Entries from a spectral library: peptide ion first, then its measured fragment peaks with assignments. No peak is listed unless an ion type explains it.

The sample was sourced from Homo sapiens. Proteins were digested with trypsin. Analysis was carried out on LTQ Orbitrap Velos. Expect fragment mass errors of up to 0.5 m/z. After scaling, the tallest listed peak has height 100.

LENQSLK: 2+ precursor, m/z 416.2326
147.07 4 y1+
215.05 29 a2+
243.07 29 b2+
260.22 2 y2+
347.17 7 y3+
356.98 9 b3+
475.19 5 y4+
589.29 100 y5+
590.27 26 y5+ iso1
685.26 3 b6+
700.37 3 y6-H2O+
718.30 18 y6+
719.32 8 y6+ iso1
Est. probability: 85%

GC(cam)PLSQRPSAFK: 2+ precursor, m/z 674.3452
549.24 11 y5+
556.86 9 y10-H2O++
565.96 100 y10++
687.48 3 y6-H2O+
705.36 6 y6+
799.40 8 b7+
800.46 4 b7+ iso1
833.46 5 y7+
834.60 3 y7+ iso1
920.48 14 y8+
921.54 7 y8+ iso1
1054.55 4 b10+
1130.70 17 y10+
1131.60 11 y10+ iso1
1201.58 5 b11+
Est. probability: 99%

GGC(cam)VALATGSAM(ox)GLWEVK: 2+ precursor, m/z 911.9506
357.29 14 y3-H2O+
445.29 18 b5+
530.32 18 a6+
558.37 20 b6+
561.35 59 y4+
674.41 14 y5+
712.36 51 b8-H2O+
730.41 28 b8+
731.53 36 y6+
769.34 19 b9-H2O+
874.52 20 b10+
878.56 26 y7+
927.56 14 b11-H2O+
949.52 26 y8+
950.56 15 y8+ iso1
1036.52 51 y9+
1037.60 19 y9+ iso1
1074.46 18 b12-H2O+
1092.46 17 b12+
1093.55 100 y10+
1094.60 34 y10+ iso1
1176.64 15 y11-H2O+
1177.61 19 y11-NH3+
1194.63 73 y11+
1195.63 31 y11+ iso1
1244.66 15 b14-H2O+
1247.62 16 y12-H2O+
1262.64 26 b14+
1265.72 53 y12+
1266.74 26 y12+ iso1
1378.73 18 y13+
1448.65 23 b15+
1577.76 15 b16+
1676.79 38 b17+
1677.82 20 b17+ iso1
Est. probability: 99%